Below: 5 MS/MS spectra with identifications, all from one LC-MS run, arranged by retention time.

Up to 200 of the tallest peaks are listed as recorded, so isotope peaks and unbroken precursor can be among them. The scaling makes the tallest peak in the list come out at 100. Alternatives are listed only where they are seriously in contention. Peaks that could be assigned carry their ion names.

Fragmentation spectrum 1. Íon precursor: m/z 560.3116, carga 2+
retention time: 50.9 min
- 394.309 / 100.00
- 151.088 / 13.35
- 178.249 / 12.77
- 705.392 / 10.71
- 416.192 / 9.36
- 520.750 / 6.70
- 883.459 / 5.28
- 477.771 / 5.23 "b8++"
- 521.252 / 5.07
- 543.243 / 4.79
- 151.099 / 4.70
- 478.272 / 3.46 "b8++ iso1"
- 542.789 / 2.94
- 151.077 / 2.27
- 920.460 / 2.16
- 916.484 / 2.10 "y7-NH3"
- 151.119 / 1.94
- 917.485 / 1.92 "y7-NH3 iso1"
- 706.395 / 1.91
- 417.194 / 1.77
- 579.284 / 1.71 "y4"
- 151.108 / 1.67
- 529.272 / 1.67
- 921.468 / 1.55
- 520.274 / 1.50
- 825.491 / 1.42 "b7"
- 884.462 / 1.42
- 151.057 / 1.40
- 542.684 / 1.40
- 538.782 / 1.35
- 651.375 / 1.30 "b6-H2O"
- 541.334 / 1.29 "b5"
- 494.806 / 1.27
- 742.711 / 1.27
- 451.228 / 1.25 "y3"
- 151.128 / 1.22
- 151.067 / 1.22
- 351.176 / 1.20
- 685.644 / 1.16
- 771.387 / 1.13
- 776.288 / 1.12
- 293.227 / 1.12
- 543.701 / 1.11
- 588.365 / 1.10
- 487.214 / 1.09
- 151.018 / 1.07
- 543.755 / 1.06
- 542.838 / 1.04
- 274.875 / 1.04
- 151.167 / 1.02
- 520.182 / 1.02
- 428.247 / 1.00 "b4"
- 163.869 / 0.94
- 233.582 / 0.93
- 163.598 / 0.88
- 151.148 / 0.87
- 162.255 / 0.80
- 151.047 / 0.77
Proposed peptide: VSQLIQREF
Certainty: highly likely, 90%
Share of listed intensity explained: 8% | Bonds covered: 5 of 8 | Protein's organism: Homo sapiens | Observed mass: 1118.609 Da | Order taken from the database: V1-L4

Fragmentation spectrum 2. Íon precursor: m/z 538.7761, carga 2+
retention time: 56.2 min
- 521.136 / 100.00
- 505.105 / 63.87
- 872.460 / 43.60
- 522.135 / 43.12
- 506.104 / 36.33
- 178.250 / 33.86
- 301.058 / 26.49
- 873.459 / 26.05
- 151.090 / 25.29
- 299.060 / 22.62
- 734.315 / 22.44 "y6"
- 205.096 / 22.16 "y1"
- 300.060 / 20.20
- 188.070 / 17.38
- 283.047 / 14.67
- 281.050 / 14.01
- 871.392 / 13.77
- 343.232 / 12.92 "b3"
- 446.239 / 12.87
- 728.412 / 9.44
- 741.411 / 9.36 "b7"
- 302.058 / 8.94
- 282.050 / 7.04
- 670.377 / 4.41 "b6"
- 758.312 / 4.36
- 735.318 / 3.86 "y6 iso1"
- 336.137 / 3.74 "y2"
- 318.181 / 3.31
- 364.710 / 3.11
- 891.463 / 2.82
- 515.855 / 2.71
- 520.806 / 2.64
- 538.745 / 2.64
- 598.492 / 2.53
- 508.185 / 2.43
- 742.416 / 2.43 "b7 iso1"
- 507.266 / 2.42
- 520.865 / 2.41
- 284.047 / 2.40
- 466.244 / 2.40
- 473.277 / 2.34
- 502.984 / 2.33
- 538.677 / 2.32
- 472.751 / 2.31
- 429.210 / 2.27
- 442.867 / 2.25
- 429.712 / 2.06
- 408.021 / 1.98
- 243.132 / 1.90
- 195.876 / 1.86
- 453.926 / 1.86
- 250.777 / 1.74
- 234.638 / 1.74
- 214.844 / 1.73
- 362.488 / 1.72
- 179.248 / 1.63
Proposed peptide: KTLPTEAMW
Certainty: almost certain, 99%
Share of listed intensity explained: 12% | Bonds covered: 4 of 8 | Protein's organism: Homo sapiens | Observed mass: 1075.538 Da | Order taken from the database: K1-L3, P4-E6

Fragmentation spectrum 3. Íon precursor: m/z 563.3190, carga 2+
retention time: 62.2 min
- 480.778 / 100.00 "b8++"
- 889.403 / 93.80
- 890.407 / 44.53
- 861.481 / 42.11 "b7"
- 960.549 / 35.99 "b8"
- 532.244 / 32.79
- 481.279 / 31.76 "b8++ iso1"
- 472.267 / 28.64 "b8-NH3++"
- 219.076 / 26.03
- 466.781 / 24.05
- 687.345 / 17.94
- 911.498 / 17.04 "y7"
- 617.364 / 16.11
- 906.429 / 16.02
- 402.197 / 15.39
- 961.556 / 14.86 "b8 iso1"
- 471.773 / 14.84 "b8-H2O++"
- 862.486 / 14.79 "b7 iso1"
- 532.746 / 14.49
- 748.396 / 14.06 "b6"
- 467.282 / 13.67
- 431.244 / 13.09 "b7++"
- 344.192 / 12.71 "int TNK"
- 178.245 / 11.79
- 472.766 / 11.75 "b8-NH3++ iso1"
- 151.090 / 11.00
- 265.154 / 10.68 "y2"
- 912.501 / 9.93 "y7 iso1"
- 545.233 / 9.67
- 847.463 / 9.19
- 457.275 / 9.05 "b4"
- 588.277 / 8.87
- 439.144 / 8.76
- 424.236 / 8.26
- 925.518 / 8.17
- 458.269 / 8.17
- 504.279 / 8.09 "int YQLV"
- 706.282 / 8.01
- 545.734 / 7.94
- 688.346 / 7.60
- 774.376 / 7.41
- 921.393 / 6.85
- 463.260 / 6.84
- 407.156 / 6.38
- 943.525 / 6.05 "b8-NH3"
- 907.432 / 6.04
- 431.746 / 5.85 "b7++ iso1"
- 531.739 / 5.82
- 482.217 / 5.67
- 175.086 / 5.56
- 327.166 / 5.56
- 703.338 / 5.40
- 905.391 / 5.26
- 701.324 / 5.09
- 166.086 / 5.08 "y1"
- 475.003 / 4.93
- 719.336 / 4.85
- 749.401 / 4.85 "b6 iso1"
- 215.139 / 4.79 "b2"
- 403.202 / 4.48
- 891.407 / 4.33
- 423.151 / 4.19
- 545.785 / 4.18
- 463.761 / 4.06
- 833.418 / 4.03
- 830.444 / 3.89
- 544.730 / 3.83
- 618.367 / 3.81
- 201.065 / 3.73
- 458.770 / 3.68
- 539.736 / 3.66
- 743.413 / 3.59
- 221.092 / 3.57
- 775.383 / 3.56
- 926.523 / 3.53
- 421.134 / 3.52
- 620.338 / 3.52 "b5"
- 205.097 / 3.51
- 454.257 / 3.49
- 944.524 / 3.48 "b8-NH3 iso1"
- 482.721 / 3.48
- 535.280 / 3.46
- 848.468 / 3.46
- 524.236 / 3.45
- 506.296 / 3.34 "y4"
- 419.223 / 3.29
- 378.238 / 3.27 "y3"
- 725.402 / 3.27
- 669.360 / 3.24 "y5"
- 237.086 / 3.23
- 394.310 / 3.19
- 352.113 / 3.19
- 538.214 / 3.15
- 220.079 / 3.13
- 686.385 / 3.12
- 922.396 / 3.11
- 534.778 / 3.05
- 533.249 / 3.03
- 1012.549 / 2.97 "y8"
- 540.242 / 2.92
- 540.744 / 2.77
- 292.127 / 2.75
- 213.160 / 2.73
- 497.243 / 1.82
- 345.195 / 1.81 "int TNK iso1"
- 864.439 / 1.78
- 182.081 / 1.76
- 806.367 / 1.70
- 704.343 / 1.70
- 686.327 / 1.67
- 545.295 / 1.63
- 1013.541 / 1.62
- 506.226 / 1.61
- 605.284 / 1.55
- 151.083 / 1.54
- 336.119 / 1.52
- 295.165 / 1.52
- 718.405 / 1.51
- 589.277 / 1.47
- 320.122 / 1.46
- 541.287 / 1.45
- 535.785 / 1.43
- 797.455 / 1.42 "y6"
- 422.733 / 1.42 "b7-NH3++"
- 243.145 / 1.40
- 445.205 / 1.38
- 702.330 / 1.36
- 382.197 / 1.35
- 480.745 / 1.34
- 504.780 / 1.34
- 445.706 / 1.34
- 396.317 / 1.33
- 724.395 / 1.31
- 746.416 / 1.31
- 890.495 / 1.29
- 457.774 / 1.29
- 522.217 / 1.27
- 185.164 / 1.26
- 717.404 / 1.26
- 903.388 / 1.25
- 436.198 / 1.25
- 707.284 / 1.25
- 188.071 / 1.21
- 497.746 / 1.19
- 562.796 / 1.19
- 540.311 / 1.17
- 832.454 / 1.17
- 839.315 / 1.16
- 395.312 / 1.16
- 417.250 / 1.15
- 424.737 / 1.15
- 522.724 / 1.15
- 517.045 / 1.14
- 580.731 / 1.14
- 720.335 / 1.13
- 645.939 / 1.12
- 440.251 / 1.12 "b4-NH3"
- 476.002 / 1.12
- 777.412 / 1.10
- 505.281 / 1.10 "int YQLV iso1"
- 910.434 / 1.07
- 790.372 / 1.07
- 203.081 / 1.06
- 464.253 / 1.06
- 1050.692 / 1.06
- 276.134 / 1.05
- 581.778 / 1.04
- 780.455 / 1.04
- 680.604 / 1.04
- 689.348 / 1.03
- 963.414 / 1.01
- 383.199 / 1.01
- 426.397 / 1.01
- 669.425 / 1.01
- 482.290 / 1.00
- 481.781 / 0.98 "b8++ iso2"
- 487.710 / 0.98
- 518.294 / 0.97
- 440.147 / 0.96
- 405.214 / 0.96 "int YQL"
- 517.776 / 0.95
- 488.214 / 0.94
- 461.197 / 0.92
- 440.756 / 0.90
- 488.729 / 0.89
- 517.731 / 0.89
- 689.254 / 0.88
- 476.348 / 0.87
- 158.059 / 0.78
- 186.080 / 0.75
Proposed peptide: ITNKYQLVF
Certainty: almost certain, 99%
Share of listed intensity explained: 38% | Bonds covered: 8 of 8 | Protein's organism: Homo sapiens | Observed mass: 1124.623 Da | Order taken from the database: none

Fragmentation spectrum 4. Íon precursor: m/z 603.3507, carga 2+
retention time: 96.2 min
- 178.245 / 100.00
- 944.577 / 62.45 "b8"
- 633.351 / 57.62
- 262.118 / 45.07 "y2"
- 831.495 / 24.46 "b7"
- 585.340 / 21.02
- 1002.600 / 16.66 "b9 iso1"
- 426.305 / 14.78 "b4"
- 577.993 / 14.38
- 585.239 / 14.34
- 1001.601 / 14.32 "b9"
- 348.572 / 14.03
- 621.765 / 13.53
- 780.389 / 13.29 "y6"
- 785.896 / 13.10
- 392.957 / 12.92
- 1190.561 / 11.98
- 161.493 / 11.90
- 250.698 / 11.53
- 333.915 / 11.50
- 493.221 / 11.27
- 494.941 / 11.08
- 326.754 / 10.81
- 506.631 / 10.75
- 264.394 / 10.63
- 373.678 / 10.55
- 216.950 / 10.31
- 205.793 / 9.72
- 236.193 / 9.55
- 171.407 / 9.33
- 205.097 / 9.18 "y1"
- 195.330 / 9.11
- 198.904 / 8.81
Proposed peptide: KALIYEIIGW
Certainty: highly likely, 90%
Share of listed intensity explained: 32% | Bonds covered: 4 of 9 | Observed mass: 1204.687 Da | Order taken from the database: K1-I4, Y5-I7

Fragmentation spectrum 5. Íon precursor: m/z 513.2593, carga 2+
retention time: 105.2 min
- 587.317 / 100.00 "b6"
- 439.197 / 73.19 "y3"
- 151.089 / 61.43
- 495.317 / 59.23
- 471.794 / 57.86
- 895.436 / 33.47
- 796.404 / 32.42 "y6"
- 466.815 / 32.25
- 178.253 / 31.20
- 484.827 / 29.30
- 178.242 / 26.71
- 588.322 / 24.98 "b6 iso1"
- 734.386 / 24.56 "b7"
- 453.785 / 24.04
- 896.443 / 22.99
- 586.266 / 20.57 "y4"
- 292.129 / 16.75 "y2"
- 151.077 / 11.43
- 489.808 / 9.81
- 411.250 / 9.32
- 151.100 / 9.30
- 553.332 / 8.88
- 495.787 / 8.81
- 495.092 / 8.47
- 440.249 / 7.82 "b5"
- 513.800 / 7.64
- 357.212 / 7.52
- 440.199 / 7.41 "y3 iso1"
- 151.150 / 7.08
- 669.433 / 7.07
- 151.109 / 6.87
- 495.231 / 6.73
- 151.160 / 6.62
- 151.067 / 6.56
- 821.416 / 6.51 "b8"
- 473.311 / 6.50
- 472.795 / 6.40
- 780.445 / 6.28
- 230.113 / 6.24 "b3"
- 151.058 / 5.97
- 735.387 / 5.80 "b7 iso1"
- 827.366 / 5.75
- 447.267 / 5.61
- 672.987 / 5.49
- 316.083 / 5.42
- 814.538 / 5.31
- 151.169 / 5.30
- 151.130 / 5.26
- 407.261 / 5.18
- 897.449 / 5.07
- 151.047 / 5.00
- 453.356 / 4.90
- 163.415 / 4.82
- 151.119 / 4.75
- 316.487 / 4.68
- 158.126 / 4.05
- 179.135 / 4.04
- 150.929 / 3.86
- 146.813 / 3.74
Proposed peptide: SAAPLFFSW
Certainty: almost certain, 99%
Share of listed intensity explained: 35% | Bonds covered: 5 of 8 | Protein's organism: Homo sapiens | Observed mass: 1024.504 Da | Order taken from the database: S1-A3, P4-L5

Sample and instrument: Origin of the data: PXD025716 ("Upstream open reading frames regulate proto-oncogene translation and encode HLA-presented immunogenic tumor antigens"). Origin (species): Homo sapiens. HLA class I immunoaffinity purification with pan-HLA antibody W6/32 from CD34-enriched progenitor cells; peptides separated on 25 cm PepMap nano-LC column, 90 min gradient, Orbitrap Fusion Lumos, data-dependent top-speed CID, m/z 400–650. The sample: material: CD34-enriched hematopoietic progenitor cells from mobilized blood; clinical group: benign (no hematological malignancy); extract: HLA class I peptides (W6/32 immunoaffinity); method: nano-LC-MS/MS, Orbitrap Fusion Lumos, CID, positive. The peptides were analyzed without enzymatic digestion. The experiment used CID for fragmentation.